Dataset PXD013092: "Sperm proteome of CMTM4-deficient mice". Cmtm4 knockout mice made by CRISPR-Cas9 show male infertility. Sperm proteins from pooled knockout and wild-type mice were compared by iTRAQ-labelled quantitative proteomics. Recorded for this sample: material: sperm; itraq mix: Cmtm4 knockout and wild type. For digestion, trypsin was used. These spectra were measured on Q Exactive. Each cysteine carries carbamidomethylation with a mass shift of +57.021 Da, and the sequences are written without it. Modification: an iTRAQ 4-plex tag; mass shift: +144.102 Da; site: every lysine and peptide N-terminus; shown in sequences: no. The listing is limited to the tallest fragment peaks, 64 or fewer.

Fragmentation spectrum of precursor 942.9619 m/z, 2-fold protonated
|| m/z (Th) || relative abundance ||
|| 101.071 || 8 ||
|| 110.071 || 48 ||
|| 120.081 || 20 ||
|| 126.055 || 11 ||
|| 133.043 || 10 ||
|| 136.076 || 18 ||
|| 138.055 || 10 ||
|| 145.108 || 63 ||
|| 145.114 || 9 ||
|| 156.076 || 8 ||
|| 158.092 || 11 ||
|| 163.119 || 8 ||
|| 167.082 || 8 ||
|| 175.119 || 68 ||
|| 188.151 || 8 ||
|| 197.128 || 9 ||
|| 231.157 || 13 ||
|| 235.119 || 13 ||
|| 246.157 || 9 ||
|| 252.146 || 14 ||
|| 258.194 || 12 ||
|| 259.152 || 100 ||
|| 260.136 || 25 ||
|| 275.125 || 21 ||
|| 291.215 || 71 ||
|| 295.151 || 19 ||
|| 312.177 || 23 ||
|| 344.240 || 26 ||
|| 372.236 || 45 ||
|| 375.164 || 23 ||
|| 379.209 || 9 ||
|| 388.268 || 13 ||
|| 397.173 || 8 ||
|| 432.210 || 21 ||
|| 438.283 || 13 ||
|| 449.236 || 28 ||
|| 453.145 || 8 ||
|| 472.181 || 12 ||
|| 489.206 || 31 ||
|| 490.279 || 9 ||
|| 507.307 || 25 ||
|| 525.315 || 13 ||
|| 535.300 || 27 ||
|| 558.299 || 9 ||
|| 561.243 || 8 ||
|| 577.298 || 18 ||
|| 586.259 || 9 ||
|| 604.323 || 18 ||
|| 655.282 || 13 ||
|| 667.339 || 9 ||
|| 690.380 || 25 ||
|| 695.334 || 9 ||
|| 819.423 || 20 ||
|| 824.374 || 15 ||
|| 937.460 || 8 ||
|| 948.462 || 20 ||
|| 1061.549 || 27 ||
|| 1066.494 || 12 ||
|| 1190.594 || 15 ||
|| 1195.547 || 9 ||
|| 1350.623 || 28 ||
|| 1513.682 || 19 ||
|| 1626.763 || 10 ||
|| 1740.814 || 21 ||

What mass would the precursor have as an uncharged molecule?
1883.909 Da, the result of (m/z minus 1.00728) times 2.

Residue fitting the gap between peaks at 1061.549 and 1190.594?
Observed 129.045, residue mass 129.043, matched to glutamate (E).

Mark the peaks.
y1 +R 175.12, y2 +H 312.18, y3 +H 449.24, y4 +Q 577.30, y5 +L 690.38, y6 +E 819.42, y7 +E 948.46, y8 +L 1061.55, y9 +E 1190.59, y10 +C 1350.62, y11 +Y 1513.68, y12 +L 1626.76, b1 +N 259.15, b2 +L 372.24, b3 +Y 535.30, b4 +C 695.33, b5 +E 824.37, b6 +L 937.46, b7 +E 1066.49, b8 +E 1195.55, y1-NH3 158.09, y2-NH3 295.15, y3-NH3 432.21, a1 231.16, a2 344.24, a3 507.31, a4 667.34, internal HH 275.13, internal LQH 379.21, internal YCE 453.15, immonium Q 101.07, immonium H 110.07, immonium C(cam) 133.04, immonium Y 136.08, intact tag 145.11

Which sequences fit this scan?
NLYCELEELQHHR [99%]

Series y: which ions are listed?
y1, y2, y3, y4, y5, y6, y7, y8, y9, y10, y11 and y12.